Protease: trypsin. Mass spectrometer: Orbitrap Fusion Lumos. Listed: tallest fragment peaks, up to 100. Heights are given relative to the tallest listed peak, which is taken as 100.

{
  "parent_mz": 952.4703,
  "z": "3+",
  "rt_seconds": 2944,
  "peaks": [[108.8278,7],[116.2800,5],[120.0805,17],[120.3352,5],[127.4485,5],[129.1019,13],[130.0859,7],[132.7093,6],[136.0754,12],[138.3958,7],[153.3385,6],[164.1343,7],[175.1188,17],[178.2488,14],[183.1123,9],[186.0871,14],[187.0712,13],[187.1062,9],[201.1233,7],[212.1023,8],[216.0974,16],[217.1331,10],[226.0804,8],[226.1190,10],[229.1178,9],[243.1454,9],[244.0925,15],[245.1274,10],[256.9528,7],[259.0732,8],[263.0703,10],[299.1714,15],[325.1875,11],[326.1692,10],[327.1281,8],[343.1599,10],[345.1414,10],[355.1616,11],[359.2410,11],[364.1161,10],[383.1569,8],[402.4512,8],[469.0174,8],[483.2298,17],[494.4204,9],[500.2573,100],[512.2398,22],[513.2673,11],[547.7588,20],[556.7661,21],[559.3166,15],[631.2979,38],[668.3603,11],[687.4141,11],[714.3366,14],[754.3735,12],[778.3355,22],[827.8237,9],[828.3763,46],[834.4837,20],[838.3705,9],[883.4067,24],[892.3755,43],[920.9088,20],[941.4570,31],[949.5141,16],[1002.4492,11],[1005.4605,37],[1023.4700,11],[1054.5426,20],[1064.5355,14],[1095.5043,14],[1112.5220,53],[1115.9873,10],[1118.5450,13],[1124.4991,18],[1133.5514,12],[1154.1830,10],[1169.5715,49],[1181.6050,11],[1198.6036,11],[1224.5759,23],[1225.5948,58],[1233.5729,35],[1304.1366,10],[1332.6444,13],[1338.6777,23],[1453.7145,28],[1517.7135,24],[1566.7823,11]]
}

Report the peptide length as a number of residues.
26 amino acid residues.

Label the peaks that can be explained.
m/z 175.1188: y1
m/z 186.0871: int GQ
m/z 187.0712: b2
m/z 201.1233: int VE-28
m/z 212.1023: int PN
m/z 216.0974: int EN-28
m/z 226.0804: int EN-18
m/z 229.1178: int VE
m/z 243.1454: int NK
m/z 244.0925: int EN
m/z 299.1714: int LGQ
m/z 326.1692: int PVE
m/z 343.1599: int QVD
m/z 483.2298: y4-17
m/z 500.2573: y4
m/z 512.2398: b10-18(2+)
m/z 547.7588: b11-18(2+)
m/z 556.7661: b11(2+)
m/z 631.2979: y5
m/z 714.3366: y6-64
m/z 754.3735: b7
m/z 778.3355: y6
m/z 828.3763: y7-64
m/z 892.3755: y7
m/z 941.4570: y8-64
m/z 1005.4605: y8
m/z 1023.4700: b10-18
m/z 1054.5426: y9-64
m/z 1095.5043: b11-17
m/z 1112.5220: b11
m/z 1118.5450: y9
m/z 1169.5715: b22-18(2+)
m/z 1225.5948: b12
m/z 1233.5729: y10
m/z 1332.6444: y11
m/z 1338.6777: b13
m/z 1453.7145: y13-64
m/z 1517.7135: y13

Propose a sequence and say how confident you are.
{"DAENKPVEGTAILGQVDILNM[Oxidation]MPNNR": "95%"}

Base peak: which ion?
m/z 500.2573: y4, the last 4 residues (PNNR), charge 1+.

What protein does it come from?
Peptidase (CTM50_07805, A0A246EVP6), residues 432 to 457 (shared; other genes: 9).